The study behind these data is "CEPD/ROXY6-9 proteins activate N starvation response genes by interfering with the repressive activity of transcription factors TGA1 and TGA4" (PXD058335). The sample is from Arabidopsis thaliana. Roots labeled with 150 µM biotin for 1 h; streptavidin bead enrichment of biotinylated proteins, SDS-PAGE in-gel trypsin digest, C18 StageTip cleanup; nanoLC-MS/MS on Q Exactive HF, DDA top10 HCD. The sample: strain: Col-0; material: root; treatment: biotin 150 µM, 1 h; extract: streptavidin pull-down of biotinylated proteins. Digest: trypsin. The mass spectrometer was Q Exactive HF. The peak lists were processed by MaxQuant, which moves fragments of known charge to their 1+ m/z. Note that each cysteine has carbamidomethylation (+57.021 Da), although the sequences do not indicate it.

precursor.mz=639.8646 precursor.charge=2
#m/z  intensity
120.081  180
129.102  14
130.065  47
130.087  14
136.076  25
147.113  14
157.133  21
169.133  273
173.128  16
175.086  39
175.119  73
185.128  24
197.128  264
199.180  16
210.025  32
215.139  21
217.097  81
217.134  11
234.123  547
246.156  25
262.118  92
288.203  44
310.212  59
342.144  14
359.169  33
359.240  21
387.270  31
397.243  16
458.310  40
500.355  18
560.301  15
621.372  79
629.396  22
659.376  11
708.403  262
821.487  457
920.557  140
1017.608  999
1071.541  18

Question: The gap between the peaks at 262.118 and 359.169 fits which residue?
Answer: Peak-to-peak difference 97.051; matches proline (P), residue mass 97.053.

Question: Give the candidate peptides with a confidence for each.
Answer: NFPVLSYVLAR, 99%

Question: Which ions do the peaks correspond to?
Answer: 1017.608 (y_9) | 234.123 (a_2) | 821.487 (y_7) | 169.133 (int. PV-28) | 197.128 (int. PV) | 708.403 (y_6) | 120.081 (imm F) | 920.557 (y_8) | 262.118 (b_2) | 621.372 (y_5) | 175.119 (y_1) | 310.212 (int. PVL) | 458.310 (y_4) | 359.169 (b_3) | 136.076 (imm Y) | 246.156 (y_2) | 185.128 (int. LA) | 359.240 (y_3) | 157.133 (int. LA-28) | 397.243 (int. PVLS) | 342.144 (b_3-17) | 659.376 (int. PVLSYV)